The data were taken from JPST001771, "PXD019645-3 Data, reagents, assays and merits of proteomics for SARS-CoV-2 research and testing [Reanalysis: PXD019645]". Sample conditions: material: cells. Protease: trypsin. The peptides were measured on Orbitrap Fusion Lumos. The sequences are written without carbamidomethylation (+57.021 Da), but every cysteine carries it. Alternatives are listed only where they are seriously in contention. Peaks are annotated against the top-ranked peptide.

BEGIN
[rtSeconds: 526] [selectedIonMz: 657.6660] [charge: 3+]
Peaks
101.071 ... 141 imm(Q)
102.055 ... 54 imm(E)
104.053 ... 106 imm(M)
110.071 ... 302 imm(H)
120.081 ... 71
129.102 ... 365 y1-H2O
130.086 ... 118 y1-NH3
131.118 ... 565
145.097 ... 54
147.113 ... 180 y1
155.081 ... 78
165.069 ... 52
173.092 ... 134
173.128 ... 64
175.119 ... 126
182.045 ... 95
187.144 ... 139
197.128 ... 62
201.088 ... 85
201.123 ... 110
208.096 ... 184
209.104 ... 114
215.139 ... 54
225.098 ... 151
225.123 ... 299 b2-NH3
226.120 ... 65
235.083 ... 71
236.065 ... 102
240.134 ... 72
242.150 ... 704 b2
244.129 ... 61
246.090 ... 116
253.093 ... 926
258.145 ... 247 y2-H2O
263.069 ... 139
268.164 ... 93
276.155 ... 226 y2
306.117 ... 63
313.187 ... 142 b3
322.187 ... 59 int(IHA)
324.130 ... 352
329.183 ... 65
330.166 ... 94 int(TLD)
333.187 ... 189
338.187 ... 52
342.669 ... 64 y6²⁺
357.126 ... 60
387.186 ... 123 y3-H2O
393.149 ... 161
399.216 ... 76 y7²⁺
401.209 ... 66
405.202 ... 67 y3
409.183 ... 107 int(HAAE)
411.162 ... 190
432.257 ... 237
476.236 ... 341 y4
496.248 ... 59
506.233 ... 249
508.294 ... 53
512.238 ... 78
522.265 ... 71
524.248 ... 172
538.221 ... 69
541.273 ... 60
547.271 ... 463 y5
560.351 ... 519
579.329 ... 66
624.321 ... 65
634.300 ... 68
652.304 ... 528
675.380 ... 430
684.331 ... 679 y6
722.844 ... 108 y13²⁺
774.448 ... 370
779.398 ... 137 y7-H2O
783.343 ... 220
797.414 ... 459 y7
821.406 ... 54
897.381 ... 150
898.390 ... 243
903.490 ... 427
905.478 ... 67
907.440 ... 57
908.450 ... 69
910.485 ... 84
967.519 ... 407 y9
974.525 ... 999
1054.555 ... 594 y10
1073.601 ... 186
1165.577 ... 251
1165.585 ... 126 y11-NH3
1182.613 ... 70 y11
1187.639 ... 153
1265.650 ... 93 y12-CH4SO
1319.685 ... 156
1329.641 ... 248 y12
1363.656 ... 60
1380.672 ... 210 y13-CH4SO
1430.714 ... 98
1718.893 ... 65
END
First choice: LQATLDM[+15.9949]QSGIIHAAEEK (confidence 0.99)
Mods: oxidation on M7; Precursor mass error: -0.9 ppm; Bonds covered: 14 of 17; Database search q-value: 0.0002; Measured neutral mass: 1969.976 Da